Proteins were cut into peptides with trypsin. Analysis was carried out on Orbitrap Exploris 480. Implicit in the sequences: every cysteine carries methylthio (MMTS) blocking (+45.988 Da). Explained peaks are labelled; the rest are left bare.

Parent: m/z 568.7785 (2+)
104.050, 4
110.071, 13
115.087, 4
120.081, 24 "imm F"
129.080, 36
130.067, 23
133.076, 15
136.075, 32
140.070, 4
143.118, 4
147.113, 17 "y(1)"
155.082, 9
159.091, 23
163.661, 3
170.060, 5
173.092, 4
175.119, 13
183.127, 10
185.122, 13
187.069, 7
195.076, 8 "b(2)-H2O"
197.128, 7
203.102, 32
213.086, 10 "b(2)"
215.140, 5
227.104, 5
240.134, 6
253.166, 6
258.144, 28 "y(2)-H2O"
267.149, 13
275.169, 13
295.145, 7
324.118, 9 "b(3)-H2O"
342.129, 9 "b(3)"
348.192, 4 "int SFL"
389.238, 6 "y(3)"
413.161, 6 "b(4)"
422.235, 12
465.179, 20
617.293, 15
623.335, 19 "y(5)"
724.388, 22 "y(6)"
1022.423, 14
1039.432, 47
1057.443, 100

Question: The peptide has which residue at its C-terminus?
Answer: Lysine, K.

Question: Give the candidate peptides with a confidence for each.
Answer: {"[Gln->pyro-Glu]-QTEATSFLEK": 0.99}

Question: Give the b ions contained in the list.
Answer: b2, b3 and b4.

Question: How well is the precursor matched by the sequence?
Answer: Against the calculated m/z of 568.7771, the error is +2.4 ppm.

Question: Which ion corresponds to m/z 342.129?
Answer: The signal at m/z 342.129 is annotated b(3): the first 3 residues (QTE), charge 1+.